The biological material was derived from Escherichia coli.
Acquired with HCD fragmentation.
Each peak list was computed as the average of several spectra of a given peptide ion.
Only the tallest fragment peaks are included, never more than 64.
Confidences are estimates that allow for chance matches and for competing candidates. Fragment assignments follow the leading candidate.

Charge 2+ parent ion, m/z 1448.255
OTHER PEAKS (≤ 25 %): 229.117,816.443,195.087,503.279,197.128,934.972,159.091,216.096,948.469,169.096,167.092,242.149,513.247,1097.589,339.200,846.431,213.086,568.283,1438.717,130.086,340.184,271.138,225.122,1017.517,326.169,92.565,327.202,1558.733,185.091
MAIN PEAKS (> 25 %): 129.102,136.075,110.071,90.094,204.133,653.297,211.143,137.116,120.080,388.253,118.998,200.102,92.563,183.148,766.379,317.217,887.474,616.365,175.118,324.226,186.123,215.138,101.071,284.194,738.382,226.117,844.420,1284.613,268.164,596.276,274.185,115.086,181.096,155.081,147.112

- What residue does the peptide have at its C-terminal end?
  Lysine, i.e. K.

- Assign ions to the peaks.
  y1 +K (147.112), y2 +G (204.133), y3 +L (317.217), y4 +A (388.253), y5 +D (503.279), y6 +L (616.365), y8 +AE (816.443), y9 +A (887.474), b2 +AQ (200.102), b3 +A (271.138), b6 +STH (596.276), b7 +G (653.297), b8 +I (766.379), b20^2 (948.469), y1-H2O (129.102), y1-NH3 (130.086), y2-H2O (186.123), a6 (568.283), a8 (738.382), int AGP (226.117), int ALG (242.149), int GPL (268.164), int PLL (324.226), int AGPL (339.200), imm. Q (101.071), imm. H (110.071), imm. F (120.080)

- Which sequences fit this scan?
  * AQASTHGIGKFADVACAGPLLAAELDALGK (99%)

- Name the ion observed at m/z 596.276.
  What appears at m/z 596.276 is b6, namely the first 6 residues (AQASTH), charge 1+.

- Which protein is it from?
  Phosphoglycerate kinase (pgk, P0A799), residues 147 to 176.

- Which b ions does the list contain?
  b2, b3, b6, b7, b8 and b20.

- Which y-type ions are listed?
  y1, y2, y3, y4, y5, y6, y8 and y9.